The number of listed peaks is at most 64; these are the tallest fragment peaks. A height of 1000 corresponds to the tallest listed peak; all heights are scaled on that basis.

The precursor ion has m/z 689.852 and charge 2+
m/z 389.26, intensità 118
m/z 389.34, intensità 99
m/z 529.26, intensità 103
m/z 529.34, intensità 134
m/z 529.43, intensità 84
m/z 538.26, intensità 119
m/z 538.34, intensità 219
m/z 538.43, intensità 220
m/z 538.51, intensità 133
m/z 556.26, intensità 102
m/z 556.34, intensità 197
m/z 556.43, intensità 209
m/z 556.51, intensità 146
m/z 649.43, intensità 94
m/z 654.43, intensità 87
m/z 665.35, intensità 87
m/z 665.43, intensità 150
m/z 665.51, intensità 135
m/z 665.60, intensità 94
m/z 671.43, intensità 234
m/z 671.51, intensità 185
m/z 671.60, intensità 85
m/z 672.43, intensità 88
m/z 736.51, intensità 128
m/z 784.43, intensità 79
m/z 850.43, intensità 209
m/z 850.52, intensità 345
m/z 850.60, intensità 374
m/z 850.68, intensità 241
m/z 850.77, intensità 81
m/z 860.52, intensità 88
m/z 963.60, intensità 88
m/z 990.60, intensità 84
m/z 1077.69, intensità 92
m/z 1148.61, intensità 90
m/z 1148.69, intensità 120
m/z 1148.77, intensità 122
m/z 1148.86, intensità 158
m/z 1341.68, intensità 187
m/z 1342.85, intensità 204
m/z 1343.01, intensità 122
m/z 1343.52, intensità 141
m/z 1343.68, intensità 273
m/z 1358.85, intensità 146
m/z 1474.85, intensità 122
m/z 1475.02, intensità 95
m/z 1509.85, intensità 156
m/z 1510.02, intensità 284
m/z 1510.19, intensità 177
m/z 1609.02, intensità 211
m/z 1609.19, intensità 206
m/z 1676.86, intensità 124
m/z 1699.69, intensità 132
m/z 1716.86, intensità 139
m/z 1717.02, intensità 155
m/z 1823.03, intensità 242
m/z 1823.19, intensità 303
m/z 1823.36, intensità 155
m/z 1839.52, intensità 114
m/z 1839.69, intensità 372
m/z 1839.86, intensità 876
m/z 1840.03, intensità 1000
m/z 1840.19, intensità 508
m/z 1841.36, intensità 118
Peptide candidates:
- TEANINAYINQK (confidence 90%)
Monoisotopic mass: 1377.6888 Da
Intensity explained: 12%
Bonds covered: 7 of 11
Residues whose order the peaks leave open: T1-E2, Y8-I9, N10-K12
Ions assigned:
389.26,y3
529.34,b5
665.43,y5
736.51,y6
850.60,y7
860.52,b8-17
963.60,y8
990.60,b9
1077.69,y9
1148.86,y10

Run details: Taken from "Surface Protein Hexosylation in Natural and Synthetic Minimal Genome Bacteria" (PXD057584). The study's record names Mycoplasmoides genitalium G37 and Mycoplasma mycoides subsp. capri str. GM12. The sample: strain: JCVI-Syn3A; material: membrane-enriched cell fraction; genotype: synthetic minimal genome; medium: SP4 medium with 3 mg/mL maltose; time: stationary phase; extract: trypsin/Lys-C digest, C18 cleanup. The proteins underwent trypsin digestion. What were the spectra measured on? LTQ Orbitrap Velos Pro. Fragments were measured at unit resolution, so match them within 0.5 m/z.